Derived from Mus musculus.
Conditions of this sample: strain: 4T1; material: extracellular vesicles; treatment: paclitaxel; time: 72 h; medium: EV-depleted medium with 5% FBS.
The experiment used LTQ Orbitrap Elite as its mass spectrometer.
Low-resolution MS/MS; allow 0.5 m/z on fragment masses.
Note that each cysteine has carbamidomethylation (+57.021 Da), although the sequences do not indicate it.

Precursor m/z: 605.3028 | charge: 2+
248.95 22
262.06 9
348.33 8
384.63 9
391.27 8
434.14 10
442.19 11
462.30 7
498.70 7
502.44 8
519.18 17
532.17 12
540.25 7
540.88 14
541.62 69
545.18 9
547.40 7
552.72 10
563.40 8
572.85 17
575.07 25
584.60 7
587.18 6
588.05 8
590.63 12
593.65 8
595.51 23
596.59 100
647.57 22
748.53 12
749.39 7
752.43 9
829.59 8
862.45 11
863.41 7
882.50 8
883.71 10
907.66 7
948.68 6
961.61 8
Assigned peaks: [(262.06, "y2+"), (391.27, "y3+"), (519.18, "y4+"), (647.57, "y5+"), (748.53, "y6+"), (862.45, "y7+"), (961.61, "y8+"), (248.95, "b2+"), (348.33, "b3+"), (462.30, "b4+"), (563.40, "b5+"), (948.68, "b8+"), (540.88, "y9-H2O++"), (545.18, "b5-H2O+"), (434.14, "a4+"), (596.59, "precursor-H2O++"), (749.39, "y6+ 13C"), (863.41, "y7+ 13C")]
Peptide call: [-17.0265]-QHVNTKQESR (very high)
Formula: C49H80N18O18 | Error: +1.0 ppm | Share of listed intensity explained: 50% | Source protein: Integrin alpha-6 (Itga6, Q61739) | Position in protein: 139-148 | Neutral mass: 1208.591 Da